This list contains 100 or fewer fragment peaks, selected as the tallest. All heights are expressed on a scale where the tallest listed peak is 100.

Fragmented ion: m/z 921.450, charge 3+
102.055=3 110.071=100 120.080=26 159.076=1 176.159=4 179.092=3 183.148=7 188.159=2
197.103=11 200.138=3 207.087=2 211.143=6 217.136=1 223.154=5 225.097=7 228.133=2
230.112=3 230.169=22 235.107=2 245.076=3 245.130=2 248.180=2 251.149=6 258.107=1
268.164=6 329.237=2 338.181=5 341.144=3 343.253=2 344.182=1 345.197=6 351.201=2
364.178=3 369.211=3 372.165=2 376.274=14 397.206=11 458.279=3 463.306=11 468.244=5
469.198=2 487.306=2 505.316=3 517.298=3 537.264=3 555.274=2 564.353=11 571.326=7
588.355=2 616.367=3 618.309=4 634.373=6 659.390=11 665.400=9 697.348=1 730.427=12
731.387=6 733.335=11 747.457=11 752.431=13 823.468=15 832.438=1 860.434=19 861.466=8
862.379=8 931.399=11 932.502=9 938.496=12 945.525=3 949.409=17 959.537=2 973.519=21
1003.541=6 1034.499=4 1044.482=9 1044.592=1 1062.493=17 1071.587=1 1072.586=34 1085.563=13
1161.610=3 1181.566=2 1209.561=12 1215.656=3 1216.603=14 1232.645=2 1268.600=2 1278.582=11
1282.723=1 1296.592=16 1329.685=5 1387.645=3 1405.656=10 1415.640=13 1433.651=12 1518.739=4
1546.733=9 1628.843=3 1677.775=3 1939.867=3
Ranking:
  [TMT6plex]-DLC[Carbamidomethyl]DESLFSHLMFDASTTSK[TMT6plex] (very strong)
Backbone bonds with an ion: 19 of 19; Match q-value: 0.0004; Species: Nematostella vectensis; Order not shown by the fragments: none
Identified fragments: 110.07 H immonium; 120.08 F immonium; 230.17 intact tag; 1062.49 b7; 949.41 b6; 1296.59 b9; 823.47 y6; 376.27 y1; 1216.60 y9; 1415.64 b10-H2O; 1085.56 y8; 752.43 y5; 1433.65 b10; 1209.56 b8; 938.50 y7; 463.31 y2; 197.10 internal-SH-CO; 1278.58 b9-H2O; 733.34 b4; 564.35 y3; 931.40 b6-H2O; 1405.66 a10; 665.40 y4; 1044.48 b7-H2O; 1546.73 b11; 862.38 b5; 225.10 internal-SH; 251.15 internal-HL; 345.20 b1; 1329.69 y10; 338.18 internal-SHL; 223.15 y2-H2O++; 618.31 b3; 1034.50 a7; 1518.74 a11; 1939.87 b14; 102.06 E immonium; 1677.78 b12; 245.08 internal-DE; 458.28 b2; 235.11 internal-FS; 207.09 internal-SH-H2O; 1181.57 a8; 372.17 internal-FSH; 245.13 internal-LM; 1268.60 a9; 217.14 internal-LM-CO; 159.08 internal-AS

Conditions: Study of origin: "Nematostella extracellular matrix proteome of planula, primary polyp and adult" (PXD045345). Species of origin: Nematostella vectensis. Experimental condition: material: decellularized mesoglea (extracellular matrix). Digest: trypsin. The instrument used was Q Exactive.